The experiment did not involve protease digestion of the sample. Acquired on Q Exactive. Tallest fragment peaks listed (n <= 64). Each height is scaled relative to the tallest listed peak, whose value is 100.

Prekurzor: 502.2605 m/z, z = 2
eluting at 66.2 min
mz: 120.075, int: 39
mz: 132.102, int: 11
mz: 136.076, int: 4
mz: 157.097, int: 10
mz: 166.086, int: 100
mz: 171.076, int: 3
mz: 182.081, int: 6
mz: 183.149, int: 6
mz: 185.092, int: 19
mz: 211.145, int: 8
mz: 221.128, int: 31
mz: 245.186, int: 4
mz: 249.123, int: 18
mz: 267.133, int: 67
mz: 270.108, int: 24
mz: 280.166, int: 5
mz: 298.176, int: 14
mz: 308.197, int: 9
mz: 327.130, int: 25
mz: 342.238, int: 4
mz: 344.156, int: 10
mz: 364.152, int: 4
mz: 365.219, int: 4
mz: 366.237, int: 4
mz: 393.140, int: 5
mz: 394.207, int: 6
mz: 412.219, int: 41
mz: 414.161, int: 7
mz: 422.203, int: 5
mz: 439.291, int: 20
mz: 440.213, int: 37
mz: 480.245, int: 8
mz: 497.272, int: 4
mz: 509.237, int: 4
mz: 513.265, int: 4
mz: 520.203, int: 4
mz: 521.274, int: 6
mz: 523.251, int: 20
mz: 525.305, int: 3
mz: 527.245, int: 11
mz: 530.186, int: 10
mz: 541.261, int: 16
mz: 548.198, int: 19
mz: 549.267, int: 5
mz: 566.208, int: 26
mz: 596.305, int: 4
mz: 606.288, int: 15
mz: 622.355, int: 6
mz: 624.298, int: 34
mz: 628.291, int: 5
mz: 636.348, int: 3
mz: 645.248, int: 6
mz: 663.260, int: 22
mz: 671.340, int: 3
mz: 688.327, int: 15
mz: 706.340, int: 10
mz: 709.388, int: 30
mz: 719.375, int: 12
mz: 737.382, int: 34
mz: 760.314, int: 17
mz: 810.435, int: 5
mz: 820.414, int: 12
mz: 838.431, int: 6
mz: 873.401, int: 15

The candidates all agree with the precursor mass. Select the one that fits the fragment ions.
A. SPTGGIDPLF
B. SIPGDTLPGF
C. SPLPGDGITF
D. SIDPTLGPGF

Answer: C, SPLPGDGITF.

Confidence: very high, 99%
Interpreted peaks:
157.097 → a2
166.086 → y1
185.092 → b2
249.123 → y2-H2O
267.133 → y2
270.108 → internal PGD
280.166 → b3-H2O
298.176 → b3
308.197 → internal PLP
327.130 → internal PGDG
365.219 → internal PLPG
440.213 → internal PGDGI
480.245 → internal PLPGD
541.261 → internal PGDGIT
549.267 → b6-H2O
596.305 → a7
606.288 → b7-H2O
624.298 → b7
688.327 → y7-H2O
706.340 → y7
709.388 → a8
719.375 → b8-H2O
737.382 → b8
810.435 → a9
820.414 → b9-H2O
838.431 → b9
Likely co-fragmented peptide: TFDSDPPLL (2+), giving y1 132.102, y2 245.186, y3 342.238, b3 364.152, y4 439.291, b5 566.208, b6 663.260, b7 760.314, b8 873.401